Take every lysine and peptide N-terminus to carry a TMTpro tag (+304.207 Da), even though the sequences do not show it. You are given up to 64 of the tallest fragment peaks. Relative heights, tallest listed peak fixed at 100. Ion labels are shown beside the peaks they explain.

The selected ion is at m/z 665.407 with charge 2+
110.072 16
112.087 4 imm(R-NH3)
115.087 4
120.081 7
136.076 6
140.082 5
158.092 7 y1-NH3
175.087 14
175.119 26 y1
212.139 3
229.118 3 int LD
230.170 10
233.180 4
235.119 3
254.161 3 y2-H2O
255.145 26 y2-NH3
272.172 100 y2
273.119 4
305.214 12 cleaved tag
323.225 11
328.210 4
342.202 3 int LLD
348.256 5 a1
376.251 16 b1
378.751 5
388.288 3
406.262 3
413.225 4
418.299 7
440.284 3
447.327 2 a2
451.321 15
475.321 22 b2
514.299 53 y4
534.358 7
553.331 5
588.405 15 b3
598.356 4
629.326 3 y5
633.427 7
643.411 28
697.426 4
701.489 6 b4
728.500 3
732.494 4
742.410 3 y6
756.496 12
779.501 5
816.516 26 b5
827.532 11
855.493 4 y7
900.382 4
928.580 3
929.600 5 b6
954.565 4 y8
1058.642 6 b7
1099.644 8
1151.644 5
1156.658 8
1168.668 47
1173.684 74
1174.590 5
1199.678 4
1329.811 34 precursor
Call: AVLLDLEPR, probability 99%
PTMs: only the fixed ones; Matched intensity: 51%; Cleavages seen: 8 of 8; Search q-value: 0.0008; Observed mass: 1328.799 Da; Residues the ladder does not order: none

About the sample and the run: Material from Homo sapiens was analysed. The protease here was trypsin. The mass spectrometer was Q Exactive HF-X. The software merged each recognised isotope cluster into one peak at charge 1.